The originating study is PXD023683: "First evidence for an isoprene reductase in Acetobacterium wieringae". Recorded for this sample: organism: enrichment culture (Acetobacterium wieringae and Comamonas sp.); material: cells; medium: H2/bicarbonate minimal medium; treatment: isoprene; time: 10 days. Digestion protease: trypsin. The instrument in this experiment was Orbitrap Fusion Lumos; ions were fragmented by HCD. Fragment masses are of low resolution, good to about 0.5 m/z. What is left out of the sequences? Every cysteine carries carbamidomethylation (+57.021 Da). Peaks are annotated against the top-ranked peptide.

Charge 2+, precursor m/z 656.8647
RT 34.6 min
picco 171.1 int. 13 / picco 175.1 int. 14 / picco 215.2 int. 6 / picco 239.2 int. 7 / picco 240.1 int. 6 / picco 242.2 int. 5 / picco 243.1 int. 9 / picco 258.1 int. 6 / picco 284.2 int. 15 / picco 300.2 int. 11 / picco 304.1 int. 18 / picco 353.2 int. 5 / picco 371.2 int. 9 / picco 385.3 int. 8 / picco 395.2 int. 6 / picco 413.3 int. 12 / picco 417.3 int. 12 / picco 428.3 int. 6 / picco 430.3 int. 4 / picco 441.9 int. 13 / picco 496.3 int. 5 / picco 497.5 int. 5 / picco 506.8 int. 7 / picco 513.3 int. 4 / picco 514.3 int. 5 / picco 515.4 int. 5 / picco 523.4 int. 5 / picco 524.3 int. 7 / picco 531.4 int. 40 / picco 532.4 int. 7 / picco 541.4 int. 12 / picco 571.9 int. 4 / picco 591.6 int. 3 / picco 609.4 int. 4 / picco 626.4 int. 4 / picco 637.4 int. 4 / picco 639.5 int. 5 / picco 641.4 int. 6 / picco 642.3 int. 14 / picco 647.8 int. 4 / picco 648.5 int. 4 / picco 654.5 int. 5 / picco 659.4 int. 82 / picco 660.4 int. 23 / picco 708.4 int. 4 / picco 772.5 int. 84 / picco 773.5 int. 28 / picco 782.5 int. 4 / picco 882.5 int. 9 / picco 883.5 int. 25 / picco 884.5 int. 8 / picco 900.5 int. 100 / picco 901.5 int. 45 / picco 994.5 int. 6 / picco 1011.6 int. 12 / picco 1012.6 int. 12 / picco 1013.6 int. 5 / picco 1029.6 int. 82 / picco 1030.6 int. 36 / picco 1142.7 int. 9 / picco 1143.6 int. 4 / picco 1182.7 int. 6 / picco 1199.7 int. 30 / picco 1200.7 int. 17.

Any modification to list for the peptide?
Modifications to report: none.

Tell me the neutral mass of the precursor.
Applying (m/z − 1.00728) × 2 yields 1311.715 Da.

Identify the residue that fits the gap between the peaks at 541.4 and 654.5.
It works out to 113.1, which fits leucine or isoleucine (L/I) (residue mass 113.1).

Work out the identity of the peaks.
y1 +R = 175.1; y2 +E = 304.1; y3 +I = 417.3; y4 +N = 531.4; y5 +Q = 659.4; y6 +L = 772.5; y7 +Q = 900.5; y8 +E = 1029.6; y9 +L = 1142.7; y9²⁺ = 571.9; y10 +G = 1199.7; b2 +LG = 171.1; b3 +L = 284.2; b4 +E = 413.3; b5 +Q = 541.4; b6 +L = 654.5; b7 +Q = 782.5; y4-NH3 = 514.3; y5-H2O = 641.4; y5-NH3 = 642.3; y7-H2O = 882.5; y7-NH3 = 883.5; y7-H2O²⁺ = 441.9; y8-H2O = 1011.6; y8-NH3 = 1012.6; y10-NH3 = 1182.7; b4-H2O = 395.2; b5-H2O = 523.4; b5-NH3 = 524.3; b6-NH3 = 637.4; a4 = 385.3; a6 = 626.4; y4+i = 532.4; y5+i = 660.4; y6+i = 773.5; y7-NH3+i = 884.5; y7+i = 901.5; y8-NH3+i = 1013.6; y8+i = 1030.6; y9+i = 1143.6; y10+i = 1200.7

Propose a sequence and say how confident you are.
LGLEQLQNIER (prob. 99%)